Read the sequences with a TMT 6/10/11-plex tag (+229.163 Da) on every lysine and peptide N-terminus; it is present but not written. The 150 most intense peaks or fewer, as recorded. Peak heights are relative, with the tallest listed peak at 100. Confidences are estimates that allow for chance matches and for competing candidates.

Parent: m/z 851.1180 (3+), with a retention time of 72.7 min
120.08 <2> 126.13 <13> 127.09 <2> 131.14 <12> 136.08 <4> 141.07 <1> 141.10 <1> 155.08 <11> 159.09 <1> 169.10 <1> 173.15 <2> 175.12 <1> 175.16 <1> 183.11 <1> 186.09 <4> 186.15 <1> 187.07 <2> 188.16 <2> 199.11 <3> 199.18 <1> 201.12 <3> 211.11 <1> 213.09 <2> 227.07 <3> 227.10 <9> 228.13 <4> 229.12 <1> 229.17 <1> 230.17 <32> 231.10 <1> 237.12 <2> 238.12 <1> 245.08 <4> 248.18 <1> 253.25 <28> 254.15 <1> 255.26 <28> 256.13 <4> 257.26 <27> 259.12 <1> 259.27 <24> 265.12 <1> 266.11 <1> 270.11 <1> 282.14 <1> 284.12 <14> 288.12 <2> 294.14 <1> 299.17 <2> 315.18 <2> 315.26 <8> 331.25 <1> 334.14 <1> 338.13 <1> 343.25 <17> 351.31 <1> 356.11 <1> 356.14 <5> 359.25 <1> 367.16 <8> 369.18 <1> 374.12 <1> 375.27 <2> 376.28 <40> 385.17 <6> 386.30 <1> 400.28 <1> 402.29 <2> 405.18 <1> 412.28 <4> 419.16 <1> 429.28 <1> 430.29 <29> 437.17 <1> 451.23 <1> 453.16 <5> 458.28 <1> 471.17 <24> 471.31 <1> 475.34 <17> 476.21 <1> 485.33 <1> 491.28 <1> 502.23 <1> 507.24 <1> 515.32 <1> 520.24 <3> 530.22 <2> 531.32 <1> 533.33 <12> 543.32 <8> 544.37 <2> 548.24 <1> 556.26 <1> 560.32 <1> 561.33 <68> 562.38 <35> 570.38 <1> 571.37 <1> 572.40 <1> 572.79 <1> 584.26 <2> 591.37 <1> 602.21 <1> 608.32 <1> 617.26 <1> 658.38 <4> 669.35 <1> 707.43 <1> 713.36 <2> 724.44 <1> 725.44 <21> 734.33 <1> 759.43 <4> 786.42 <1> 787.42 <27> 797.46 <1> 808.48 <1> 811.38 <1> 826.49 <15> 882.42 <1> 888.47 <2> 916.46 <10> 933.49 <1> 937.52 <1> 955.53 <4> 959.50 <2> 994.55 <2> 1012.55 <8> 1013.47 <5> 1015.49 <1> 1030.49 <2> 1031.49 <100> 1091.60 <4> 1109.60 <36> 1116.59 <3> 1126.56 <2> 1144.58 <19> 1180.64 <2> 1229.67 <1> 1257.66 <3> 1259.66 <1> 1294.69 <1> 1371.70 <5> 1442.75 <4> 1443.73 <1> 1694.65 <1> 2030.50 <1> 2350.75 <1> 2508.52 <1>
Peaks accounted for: 126.13 = tag reporter, 127.09 = int. PG-CO, 131.14 = tag reporter, 136.08 = imm(Y), 141.10 = int. AP-CO, 155.08 = int. PG, 169.10 = int. AP, 186.09 = int. NA, 187.07 = int. GE, 199.11 = int. PE-CO, 201.12 = int. DL-CO, 213.09 = int. ET-H2O, 227.07 = int. ED-H2O, 227.10 = int. PE, 228.13 = int. LN, 229.12 = int. DL, 230.17 = cleaved tag, 231.10 = int. ET, 237.12 = int. TY-CO, 245.08 = int. ED, 265.12 = int. TY, 266.11 = int. PGE-H2O, 270.11 = int. GET-H2O, 284.12 = int. PGE, 288.12 = int. GET, 299.17 = int. LNA, 315.26 = a1, 338.13 = int. PEE-H2O, 343.25 = b1, 356.11 = int. EED-H2O, 356.14 = int. PEE, 359.25 = y1-NH3, 374.12 = int. EED, 376.28 = y1, 385.17 = int. PGET, 402.29 = a2, 412.28 = b2-H2O, 430.29 = b2, 471.17 = int. PEED, 475.34 = y2, 533.33 = a3, 543.32 = b3-H2O, 544.37 = y3-H2O, 548.24 = int. PGETY, 561.33 = b3, 562.38 = y3, 584.26 = int. PEEDL, 658.38 = b4, 707.43 = y4-H2O, 725.44 = y4, 759.43 = a5, 787.42 = b5, 808.48 = y5-H2O, 826.49 = y5, 888.47 = a6, 916.46 = b6, 937.52 = y6-H2O, 955.53 = y6, 994.55 = y7-H2O, 1012.55 = y7, 1031.49 = b7, 1091.60 = y8-H2O, 1109.60 = y8, 1116.59 = a8, 1126.56 = b8-H2O, 1144.58 = b8, 1180.64 = y9, 1229.67 = a9, 1257.66 = b9, 1294.69 = y10, 1371.70 = b10, 1442.75 = b11
Putative peptide: ISMPEEDLLNAPGETYSVK
Match probability: 99%
Modifications: only the fixed ones
Chemical formula: C107[13C]8H185N23[15N]2O37S
Theoretical neutral mass: 2550.3293 Da
Mass error: +1.1 ppm
Cleavages seen: 18 of 18
Neutral mass: 2550.332 Da
Residues whose order the peaks leave open: none

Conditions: The sample was taken from Lathyrus oleraceus subsp. oleraceus. Digestion was done with trypsin. The mass spectrometer used for acquisition was Q Exactive.